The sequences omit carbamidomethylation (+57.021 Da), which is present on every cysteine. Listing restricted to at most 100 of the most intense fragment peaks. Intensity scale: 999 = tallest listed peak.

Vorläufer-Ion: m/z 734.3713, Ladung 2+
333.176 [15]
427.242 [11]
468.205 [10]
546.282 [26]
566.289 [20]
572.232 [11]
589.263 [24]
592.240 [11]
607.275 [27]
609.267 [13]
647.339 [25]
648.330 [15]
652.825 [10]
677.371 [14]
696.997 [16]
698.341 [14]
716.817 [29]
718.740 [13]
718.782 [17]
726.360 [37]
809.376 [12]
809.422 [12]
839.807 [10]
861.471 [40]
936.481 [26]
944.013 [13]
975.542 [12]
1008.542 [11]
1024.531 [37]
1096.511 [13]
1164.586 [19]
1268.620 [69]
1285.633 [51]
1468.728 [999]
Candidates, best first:
1. TVDQYK[hydroxyisobutyryl]TEIER [40%]
Identified fragments:
- y5, 647.339
- y6, 861.471
- y7, 1024.531
- b5, 607.275
- b9, 1164.586
- b5-H2O, 589.263

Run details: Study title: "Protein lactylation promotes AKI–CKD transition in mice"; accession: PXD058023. Species: Mus musculus. Conditions of this sample: material: kidney. The proteins had been digested by trypsin. What were the spectra measured on? timsTOF Pro. Peaks come from MaxQuant's processed lists, in which most multiply charged fragments are given as 1+.